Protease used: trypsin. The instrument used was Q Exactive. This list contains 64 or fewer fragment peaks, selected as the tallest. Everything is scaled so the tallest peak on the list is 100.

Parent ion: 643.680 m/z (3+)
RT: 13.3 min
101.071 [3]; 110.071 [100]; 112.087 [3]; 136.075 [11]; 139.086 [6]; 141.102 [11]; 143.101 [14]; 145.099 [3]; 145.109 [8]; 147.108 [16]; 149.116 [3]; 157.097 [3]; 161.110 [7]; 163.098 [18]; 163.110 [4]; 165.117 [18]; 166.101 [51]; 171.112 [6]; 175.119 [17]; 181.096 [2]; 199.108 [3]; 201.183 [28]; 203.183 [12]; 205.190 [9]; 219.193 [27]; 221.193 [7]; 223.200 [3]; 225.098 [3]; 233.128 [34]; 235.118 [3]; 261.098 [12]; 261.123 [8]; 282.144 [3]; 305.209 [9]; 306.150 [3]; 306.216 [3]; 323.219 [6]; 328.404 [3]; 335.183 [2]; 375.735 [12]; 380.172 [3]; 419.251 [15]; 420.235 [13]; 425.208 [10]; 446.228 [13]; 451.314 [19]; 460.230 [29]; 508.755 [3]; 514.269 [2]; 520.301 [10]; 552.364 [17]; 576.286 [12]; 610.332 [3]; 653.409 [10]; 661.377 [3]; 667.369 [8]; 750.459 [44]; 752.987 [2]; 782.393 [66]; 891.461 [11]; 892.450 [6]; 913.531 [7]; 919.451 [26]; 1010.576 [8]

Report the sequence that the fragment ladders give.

The neutral mass of the precursor (m/z 643.680, 3+) is 1928.018 Da.

Starting from water plus a proton (19.018), the y series reads from the C-terminus:
y1 451.314: +432.296 = K(+304.21)
y2 552.364: +101.050 = T
y3 653.409: +101.045 = T
y4 750.459: +97.050 = P
y5 913.531: +163.072 = Y
y6 1010.576: +97.045 = P
Step from the final y ion to the whole peptide (MH+): 918.45 = a gap that this step does not resolve

The b ions, taken from the N-terminus, build up from a proton (1.007):
b1 419.251: +418.244 = N with the terminal +304.21
b2 520.301: +101.050 = T
b3 667.369: +147.068 = F
b4 782.393: +115.024 = D
b5 919.451: +137.058 = H

Peptide match [iTRAQ8plex]-NTFDHPYPTTK[iTRAQ8plex]; calc. mass 1928.025 Da.

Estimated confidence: high, 99%
Explained peaks: 110.071: immonium H, 136.075: immonium Y, 171.112: internal-PT-CO, 181.096: internal-PT-H2O, 199.108: internal-PT, 233.128: internal-PY-CO, 235.118: internal-HP, 261.123: internal-PY, 305.209: whole tag, 375.735: y4++, 419.251: b1, 451.314: y1, 460.230: b5++, 508.755: b6++, 520.301: b2, 552.364: y2, 653.409: y3, 667.369: b3, 750.459: y4, 782.393: b4, 891.461: a5, 913.531: y5, 919.451: b5, 1010.576: y6